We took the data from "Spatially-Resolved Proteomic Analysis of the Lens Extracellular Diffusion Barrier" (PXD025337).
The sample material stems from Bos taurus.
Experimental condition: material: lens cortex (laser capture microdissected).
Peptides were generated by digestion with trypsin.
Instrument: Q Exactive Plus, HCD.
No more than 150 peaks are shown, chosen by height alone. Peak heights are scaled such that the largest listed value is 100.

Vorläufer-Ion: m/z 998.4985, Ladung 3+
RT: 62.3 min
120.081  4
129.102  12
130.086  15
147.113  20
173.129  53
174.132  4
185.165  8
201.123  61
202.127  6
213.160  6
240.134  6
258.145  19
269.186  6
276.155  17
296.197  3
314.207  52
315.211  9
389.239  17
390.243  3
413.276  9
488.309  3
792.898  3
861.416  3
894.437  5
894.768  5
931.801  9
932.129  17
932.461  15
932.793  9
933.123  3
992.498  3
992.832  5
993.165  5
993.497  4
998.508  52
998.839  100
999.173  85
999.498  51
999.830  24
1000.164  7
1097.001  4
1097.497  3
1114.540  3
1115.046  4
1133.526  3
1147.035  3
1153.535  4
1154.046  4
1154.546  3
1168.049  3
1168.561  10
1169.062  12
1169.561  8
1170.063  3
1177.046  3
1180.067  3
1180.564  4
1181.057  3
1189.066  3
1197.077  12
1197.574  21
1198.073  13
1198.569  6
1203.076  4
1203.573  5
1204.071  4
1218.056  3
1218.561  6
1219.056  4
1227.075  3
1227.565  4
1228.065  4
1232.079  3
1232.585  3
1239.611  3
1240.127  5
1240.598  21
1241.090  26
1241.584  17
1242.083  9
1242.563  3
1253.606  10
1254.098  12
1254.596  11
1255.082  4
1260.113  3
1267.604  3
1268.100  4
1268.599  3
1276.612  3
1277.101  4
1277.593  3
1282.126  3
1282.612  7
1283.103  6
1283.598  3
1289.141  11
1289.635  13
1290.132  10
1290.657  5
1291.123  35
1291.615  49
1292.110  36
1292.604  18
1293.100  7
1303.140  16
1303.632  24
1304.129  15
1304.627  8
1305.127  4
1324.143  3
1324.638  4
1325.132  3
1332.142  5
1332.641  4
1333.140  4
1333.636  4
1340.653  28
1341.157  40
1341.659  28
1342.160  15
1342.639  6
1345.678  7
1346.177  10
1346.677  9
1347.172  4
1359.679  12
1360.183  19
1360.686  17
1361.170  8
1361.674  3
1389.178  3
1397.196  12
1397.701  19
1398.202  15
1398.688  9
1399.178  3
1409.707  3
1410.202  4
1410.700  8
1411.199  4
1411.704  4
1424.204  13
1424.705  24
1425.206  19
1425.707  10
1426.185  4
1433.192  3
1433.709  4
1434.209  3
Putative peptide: SIIVTSGPWVAFEQSNFRGEMFVLEK + a sodium ion in place of a proton (+21.982 Da) (site open), fairly confident, 90%
Taxon: Bos taurus | Measured neutral mass: 2992.474 Da
Marked peaks: imm F = 120.081, y1-H2O = 129.102, y1-NH3 = 130.086, y1 = 147.113, a2 = 173.129, a2 13C = 174.132, IV-CO internal = 185.165, b2 = 201.123, b2 13C = 202.127, IV internal = 213.160, y2-H2O = 258.145, y2 = 276.155, b3-H2O = 296.197, b3 = 314.207, b3 13C = 315.211, y3 = 389.239, y3 13C = 390.243, b4 = 413.276, y4 = 488.309, y13^2 = 792.898, y24^3 = 931.801, y24^3 13C = 932.129, y24^3 13C2 = 932.461, y24^3 13C3 = 932.793, parent-H2O^3 = 992.498, parent-H2O^3 13C = 992.832, parent-H2O^3 13C2 = 993.165, parent-H2O^3 13C3 = 993.497, parent^3 = 998.508, parent^3 13C = 998.839, parent^3 13C2 = 999.173, b20^2 = 1114.540, b20^2 13C = 1115.046, y19^2 = 1168.561, y19^2 13C = 1169.062, y19^2 13C2 = 1169.561, y19^2 13C3 = 1170.063, b21^2 = 1180.067, b21^2 13C = 1180.564, b21^2 13C2 = 1181.057, y20^2 = 1197.077, y20^2 13C = 1197.574, y20^2 13C2 = 1198.073, y20^2 13C3 = 1198.569, y21^2 = 1240.598, y21^2 13C = 1241.090, y21^2 13C2 = 1241.584, y21^2 13C3 = 1242.083, b22^2 = 1253.606, b22^2 13C = 1254.098, b22^2 13C2 = 1254.596, y22-H2O^2 = 1282.126, y22-NH3^2 = 1282.612, y22-NH3^2 13C = 1283.103, y22-NH3^2 13C2 = 1283.598, y22^2 = 1291.123, y22^2 13C = 1291.615, y22^2 13C2 = 1292.110, y22^2 13C3 = 1292.604, b23^2 = 1303.140, b23^2 13C = 1303.632, b23^2 13C2 = 1304.129, b23^2 13C3 = 1304.627, y23-NH3^2 = 1332.142, y23-NH3^2 13C = 1332.641, y23-NH3^2 13C2 = 1333.140, y23-NH3^2 13C3 = 1333.636, y23^2 = 1340.653, y23^2 13C = 1341.157, y23^2 13C2 = 1341.659, y23^2 13C3 = 1342.160, b24^2 = 1359.679, b24^2 13C = 1360.183, b24^2 13C2 = 1360.686, y24^2 = 1397.196, y24^2 13C = 1397.701, y24^2 13C2 = 1398.202, b13 = 1409.707, b25^2 = 1424.204, b25^2 13C = 1424.705, b25^2 13C2 = 1425.206, b25^2 13C3 = 1425.707